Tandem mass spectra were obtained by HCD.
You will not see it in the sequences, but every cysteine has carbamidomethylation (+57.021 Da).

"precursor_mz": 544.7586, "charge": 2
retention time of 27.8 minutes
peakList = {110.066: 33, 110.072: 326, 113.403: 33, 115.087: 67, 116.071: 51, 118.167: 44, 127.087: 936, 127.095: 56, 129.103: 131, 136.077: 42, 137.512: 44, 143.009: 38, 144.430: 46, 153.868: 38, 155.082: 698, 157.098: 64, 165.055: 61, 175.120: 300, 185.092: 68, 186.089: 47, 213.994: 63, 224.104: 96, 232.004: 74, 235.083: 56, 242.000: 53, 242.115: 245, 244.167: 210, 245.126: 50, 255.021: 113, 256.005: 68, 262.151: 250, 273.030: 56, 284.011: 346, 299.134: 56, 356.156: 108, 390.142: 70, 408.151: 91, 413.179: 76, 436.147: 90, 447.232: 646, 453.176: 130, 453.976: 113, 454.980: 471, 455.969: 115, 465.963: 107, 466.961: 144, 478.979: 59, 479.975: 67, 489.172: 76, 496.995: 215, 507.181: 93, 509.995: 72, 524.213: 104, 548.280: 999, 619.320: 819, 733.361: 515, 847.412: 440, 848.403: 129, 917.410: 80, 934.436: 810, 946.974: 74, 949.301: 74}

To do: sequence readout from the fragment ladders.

Precursor neutral mass is 1087.503 Da (m/z 544.7586, charge state 2+).

y series, read from the C-terminus, starting from water plus a proton (19.018):
y1 175.120: +156.102 = R
y2 262.151: +87.031 = S
y4 447.232: +185.081 = maybe A + N, or G + Q; order not shown
y5 548.280: +101.048 = T
y6 619.320: +71.040 = A
y7 733.361: +114.041 = N
y9 934.436: +201.075 = maybe N + S; order not shown
Final y -> MH+: 154.07 = maybe G + P; order not shown

b ladder, starting at 1.007 for a proton, read from the N-terminus:
b2 155.082: +154.075 = maybe G + P; order not shown
b3 242.115: +87.033 = S
b4 356.156: +114.041 = N

Together the steps give [154.075]SNNAT[185.081]SR, with each open stretch written as its mass.

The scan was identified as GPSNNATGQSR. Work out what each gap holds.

154.075 Da is GP, whose residues add up to 154.074.
185.081 Da is GQ, whose residues add up to 185.080.
Whole peptide: calculated 1087.501 Da, measured 1087.503.

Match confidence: near certain
Peaks accounted for:
y1	175.12
y2	262.15
y4	447.23
y5	548.28
y6	619.32
y7	733.36
y9	934.44
b2	155.08
b3	242.12
b4	356.16
y2-NH3	245.13
y9-NH3	917.41
b3-H2O	224.10
b5-NH3	453.18
b6-NH3	524.21
a2	127.09
PS-CO internal	157.10
PS internal	185.09
NA internal	186.09
PSN internal	299.13
PSNN internal	413.18